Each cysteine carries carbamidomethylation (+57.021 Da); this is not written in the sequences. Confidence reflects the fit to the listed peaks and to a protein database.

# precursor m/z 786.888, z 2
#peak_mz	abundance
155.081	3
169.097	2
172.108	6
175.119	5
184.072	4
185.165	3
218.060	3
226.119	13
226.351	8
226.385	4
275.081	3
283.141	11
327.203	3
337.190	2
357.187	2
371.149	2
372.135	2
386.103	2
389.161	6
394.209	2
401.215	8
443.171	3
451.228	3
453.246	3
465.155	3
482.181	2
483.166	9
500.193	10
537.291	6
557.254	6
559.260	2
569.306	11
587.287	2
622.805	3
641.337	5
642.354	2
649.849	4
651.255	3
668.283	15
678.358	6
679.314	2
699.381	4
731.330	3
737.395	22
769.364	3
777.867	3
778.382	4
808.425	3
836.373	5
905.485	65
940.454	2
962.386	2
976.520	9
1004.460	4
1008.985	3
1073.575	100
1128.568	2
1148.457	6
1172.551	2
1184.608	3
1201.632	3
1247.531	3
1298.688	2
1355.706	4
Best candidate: GCGPQPAPAPAPAPER
Posterior probability: 0.90
Could also be: none found
Mods: only the fixed ones | Cleavages seen: 11 of 15 | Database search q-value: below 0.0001 | Source protein: Microtubule cross-linking factor 2 (MTCL2, O94964) | Position in protein: 12-27 | Species: Homo sapiens | Precursor neutral mass: 1571.761 Da | Order not shown by the fragments: G1-C2, P10-A11, P12-A13, P14-E15
Fragment annotation: y11 = 1073.575; y9 = 905.485; y7 = 737.395; b7 = 668.283; int. PQ = 226.119; y5 = 569.306; int. GPQ = 283.141; b5 = 500.193; y10 = 976.520; b5-NH3 = 483.166; y3 = 401.215; y14++ = 678.358; y11++ = 537.291; b9 = 836.373; y1 = 175.119; y13-NH3++ = 641.337; b11 = 1004.460; y13++ = 649.849; y14 = 1355.706; y9++ = 453.246; b3 = 275.081; b2 = 218.060; y8 = 808.425; int. CGPQ = 443.171; y12-NH3 = 1184.608; y12 = 1201.632; b7-NH3 = 651.255; int. GP = 155.081; y13 = 1298.688; b13 = 1172.551; b5-H2O = 482.181; int. PA = 169.097; int. PQPA = 394.209; b4 = 372.135

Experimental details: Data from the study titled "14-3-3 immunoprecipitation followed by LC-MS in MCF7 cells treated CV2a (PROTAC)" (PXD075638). The sample under study is from Homo sapiens. Sample conditions: strain: MCF7; material: cells; extract: pan-14-3-3 immunoprecipitation. The proteins were cleaved with trypsin. Data were collected with HCD fragmentation on Orbitrap Exploris 480.